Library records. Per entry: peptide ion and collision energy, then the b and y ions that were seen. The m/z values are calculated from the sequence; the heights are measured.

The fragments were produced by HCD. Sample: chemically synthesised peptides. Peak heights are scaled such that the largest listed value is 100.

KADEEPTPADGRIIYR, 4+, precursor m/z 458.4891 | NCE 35
175.119	47	y1
200.139	3	b2
315.166	4	b3
338.182	5	y2
354.201	12	y9^3
389.240	64	y6^2
444.209	8	b4
446.754	12	y7^2
451.266	5	y3
482.272	26	y8^2
506.263	2	y13^3
530.799	100	y9^2
564.350	7	y4
573.251	27	b5
581.322	5	y10^2
629.849	3	y11^2
771.352	1	b7

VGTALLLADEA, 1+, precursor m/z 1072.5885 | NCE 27
442.266	37	b5
555.350	100	b6
631.330	31	y6
668.434	55	b7
739.471	33	b8
854.498	34	b9
983.541	27	b10

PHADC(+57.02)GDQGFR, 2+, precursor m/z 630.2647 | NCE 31
175.119	7	y1
235.119	83	b2
306.156	7	b3
379.209	2	y3
421.183	7	b4
507.267	29	y4
581.214	2	b5
581.738	100	y10^2
622.294	2	y5
679.316	4	y6
753.262	8	b7
839.346	23	y7
938.342	1	b9
954.373	32	y8
1025.411	90	y9
1085.411	2	b10
1162.469	7	y10

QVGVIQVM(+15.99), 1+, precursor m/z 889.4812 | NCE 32
166.053	57	y1
228.134	47	b2
265.122	100	y2
285.156	46	b3
384.224	84	b4
393.180	37	y3
497.308	57	b5
506.264	27	y4
625.367	21	b6
662.354	5	y6
724.435	6	b7

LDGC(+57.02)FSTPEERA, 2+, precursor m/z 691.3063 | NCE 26
229.118	14	b2
246.156	6	y2
286.140	8	b3
375.199	8	y3
446.170	18	b4
548.740	7	y9^2
593.239	10	b5
601.294	100	y5
634.764	5	y11^2
702.342	43	y6
789.374	96	y7
936.442	82	y8
1096.473	13	y9
1153.494	31	y10
1268.521	12	y11

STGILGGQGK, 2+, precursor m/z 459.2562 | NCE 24
147.113	5	y1
189.087	33	b2
204.134	5	y2
246.108	17	b3
280.164	3	y6^2
359.193	25	b4
365.216	8	y8^2
389.214	8	y4
415.740	5	y9^2
446.236	66	y5
472.277	8	b5
559.320	100	y6
672.404	9	y7
729.425	84	y8

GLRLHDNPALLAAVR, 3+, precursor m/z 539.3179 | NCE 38
171.113	4	b2
175.119	22	y1
274.187	4	y2
289.182	13	b5^2
327.214	11	b3
345.224	10	y3
346.696	33	b6^2
403.717	100	b7^2
405.763	3	y8^2
416.262	43	y4
440.298	5	b4
452.243	34	b8^2
487.762	12	b9^2
529.346	57	y5
577.357	12	b5
642.430	68	y6
692.384	26	b6
713.467	25	y7
806.427	37	b7
810.520	24	y8
924.562	3	y9
974.517	4	b9
1087.601	1	b10